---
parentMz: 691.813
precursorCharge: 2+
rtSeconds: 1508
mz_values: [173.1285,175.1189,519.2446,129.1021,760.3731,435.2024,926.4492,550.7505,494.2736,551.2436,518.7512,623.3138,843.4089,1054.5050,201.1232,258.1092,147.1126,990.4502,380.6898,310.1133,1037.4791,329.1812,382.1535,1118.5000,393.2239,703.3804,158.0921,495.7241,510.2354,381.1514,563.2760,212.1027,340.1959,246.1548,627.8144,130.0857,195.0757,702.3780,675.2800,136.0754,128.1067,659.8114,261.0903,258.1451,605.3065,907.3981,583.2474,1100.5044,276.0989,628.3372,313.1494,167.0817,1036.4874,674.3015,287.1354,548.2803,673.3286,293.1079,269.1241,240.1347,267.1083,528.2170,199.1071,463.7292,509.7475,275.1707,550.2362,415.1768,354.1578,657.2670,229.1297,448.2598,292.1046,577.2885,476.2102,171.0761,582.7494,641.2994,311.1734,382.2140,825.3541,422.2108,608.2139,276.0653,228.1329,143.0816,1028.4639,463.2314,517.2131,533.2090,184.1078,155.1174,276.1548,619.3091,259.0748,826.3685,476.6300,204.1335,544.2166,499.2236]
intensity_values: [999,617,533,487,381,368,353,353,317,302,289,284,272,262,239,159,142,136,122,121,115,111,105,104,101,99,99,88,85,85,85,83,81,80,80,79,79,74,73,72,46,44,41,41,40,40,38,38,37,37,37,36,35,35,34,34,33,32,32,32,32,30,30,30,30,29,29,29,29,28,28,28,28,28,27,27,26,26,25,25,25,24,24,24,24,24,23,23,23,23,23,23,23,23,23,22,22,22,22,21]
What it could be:
- TVQM[Oxidation]M[Oxidation]HETFAR 99%
Mods: oxidation on M4 and oxidation on M5; Formula: C57H91N17O19S2; Monoisotopic mass: 1381.6119 Da; Matched intensity: 39%; Protein match: Flagellar motor switch protein FliM (fliM, F7IW30); Position in protein: 54-64; Residues whose order the peaks leave open: T1-V2
Identified fragments: y1-NH3 = 158.09 | a2 = 173.13 | y1 = 175.12 | b2 = 201.12 | y2-NH3 = 229.13 | y2 = 246.15 | b3-H2O = 311.17 | b3 = 329.18 | y6++ = 380.69 | y3 = 393.22 | y4 = 494.27 | y9-H2O++ = 582.75 | y5-H2O = 605.31 | y5 = 623.31 | precursor-CH4SO++ = 659.81 | y6 = 760.37 | b7-CH4SO = 825.35 | y7-CH4SO = 843.41 | y8-CH4SO = 990.45 | y9-CH4SO = 1118.50

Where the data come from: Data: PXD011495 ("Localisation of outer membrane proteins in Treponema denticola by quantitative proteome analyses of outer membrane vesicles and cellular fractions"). Taxon: Treponema denticola ATCC 35405. Sample details: strain: ATCC 35405. Peptides were produced with trypsin as the protease. Fragment spectra were generated by HCD and measured on Q Exactive.